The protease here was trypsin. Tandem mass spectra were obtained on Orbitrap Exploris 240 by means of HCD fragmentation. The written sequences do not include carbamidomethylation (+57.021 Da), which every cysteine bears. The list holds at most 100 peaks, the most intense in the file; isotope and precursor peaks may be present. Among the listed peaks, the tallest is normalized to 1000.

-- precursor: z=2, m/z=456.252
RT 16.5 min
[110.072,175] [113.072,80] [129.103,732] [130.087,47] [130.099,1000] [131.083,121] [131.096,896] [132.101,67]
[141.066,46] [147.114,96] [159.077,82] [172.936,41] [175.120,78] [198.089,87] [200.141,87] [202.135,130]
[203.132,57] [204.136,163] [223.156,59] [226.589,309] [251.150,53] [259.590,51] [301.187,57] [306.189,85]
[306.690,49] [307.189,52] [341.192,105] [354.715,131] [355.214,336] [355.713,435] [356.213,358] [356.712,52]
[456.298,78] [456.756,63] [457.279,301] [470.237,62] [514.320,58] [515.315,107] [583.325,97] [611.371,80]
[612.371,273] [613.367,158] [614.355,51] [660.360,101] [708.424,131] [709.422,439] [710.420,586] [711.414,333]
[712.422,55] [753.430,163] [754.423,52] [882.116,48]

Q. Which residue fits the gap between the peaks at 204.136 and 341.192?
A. Subtraction gives 137.056, which matches the residue mass of histidine (H) (137.059).

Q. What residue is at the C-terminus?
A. Lysine, K.

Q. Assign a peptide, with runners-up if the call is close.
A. GTGLLEHGK - 99%

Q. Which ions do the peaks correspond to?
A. y1 (147.114); y2 (204.136); y3 (341.192); y4 (470.237); y5 (583.325); y7 (753.430); b2 (159.077); y1-H2O (129.103); y1-NH3 (130.087); b2-H2O (141.066); b3-H2O (198.089); a2 (131.083); immonium H (110.072)

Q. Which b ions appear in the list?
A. b2.

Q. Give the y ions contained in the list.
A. y1, y2, y3, y4, y5 and y7.

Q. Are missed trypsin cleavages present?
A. No missed sites.

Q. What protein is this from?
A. Cytosolic sulfotransferase 18 (SOT18, Q9C9C9), residues 342 to 350 (not unique: other genes encoding it, 4).